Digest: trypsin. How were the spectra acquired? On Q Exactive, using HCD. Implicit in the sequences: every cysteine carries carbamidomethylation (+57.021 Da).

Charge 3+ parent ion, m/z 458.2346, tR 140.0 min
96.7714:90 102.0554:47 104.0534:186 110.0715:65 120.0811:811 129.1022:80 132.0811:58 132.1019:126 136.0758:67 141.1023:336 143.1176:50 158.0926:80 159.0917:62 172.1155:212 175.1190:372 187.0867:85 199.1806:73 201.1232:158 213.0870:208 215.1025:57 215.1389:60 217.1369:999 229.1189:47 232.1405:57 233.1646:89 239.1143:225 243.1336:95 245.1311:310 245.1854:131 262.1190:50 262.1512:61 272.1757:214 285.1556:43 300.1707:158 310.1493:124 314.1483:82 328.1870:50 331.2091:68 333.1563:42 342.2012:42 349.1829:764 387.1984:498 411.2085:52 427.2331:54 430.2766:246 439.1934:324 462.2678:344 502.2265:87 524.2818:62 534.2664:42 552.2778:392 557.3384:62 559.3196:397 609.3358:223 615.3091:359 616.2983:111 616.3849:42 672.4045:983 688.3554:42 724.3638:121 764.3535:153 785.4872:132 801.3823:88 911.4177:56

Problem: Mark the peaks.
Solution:
m/z 102.0554: E immonium
m/z 110.0715: H immonium
m/z 120.0811: F immonium
m/z 158.0926: y1-NH3
m/z 175.1190: y1
m/z 239.1143: b2
m/z 262.1512: y2
m/z 310.1493: b3
m/z 349.1829: y3
m/z 411.2085: y7²⁺
m/z 439.1934: b4
m/z 462.2678: y4
m/z 524.2818: a5
m/z 534.2664: b5-H2O
m/z 552.2778: b5
m/z 609.3358: y5
m/z 724.3638: y6
m/z 764.3535: b7
m/z 911.4177: b8

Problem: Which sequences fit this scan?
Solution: THAELPDFISSR
Posterior probability: 0.99
Runners-up: n/a

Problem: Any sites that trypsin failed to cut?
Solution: No, none.

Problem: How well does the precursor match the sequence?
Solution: The theoretical value, m/z 458.2334, yields a relative error of +2.7 ppm.

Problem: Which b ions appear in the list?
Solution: b2, b3, b4, b5, b7 and b8.